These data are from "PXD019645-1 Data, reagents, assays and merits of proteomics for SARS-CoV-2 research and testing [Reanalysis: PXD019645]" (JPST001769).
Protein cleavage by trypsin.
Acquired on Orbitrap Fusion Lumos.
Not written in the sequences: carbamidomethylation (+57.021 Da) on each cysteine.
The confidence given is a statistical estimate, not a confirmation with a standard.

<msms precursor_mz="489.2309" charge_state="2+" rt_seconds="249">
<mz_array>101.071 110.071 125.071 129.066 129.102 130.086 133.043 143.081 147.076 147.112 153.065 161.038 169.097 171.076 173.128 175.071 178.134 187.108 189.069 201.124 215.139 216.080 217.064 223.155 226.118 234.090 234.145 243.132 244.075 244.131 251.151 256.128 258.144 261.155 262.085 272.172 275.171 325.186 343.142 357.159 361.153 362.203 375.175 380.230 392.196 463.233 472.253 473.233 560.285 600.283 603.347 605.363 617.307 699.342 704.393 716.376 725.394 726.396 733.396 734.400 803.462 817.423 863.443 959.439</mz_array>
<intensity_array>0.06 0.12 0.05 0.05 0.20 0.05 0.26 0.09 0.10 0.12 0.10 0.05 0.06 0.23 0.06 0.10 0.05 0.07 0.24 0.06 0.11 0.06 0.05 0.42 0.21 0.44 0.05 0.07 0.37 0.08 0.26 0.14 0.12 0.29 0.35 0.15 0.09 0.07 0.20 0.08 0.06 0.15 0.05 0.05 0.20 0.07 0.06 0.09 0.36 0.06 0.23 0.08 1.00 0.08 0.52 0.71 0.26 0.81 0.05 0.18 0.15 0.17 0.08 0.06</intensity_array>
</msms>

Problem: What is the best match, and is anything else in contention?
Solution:
#1 CTVGPAMNK - 99%

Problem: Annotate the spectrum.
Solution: 617.307 y6; 716.376 y7; 234.090 a2; 244.075 b2-H2O; 560.285 y5; 262.085 b2; 261.155 y2; 133.043 a1; 226.118 internal GPA; 392.196 y3; 343.142 b3-H2O; 129.102 y1-H2O; 817.423 y8; 147.112 y1; 258.144 internal TVG; 357.159 internal GPAM; 699.342 y7-NH3; 244.131 y2-NH3; 463.233 y4; 325.186 internal VGPA; 201.124 internal TV; 600.283 y6-NH3; 173.128 internal TV-CO; 361.153 b3; 169.097 internal PA; 130.086 y1-NH3

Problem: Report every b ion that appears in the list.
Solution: b2 and b3.

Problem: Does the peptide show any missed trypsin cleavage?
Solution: No.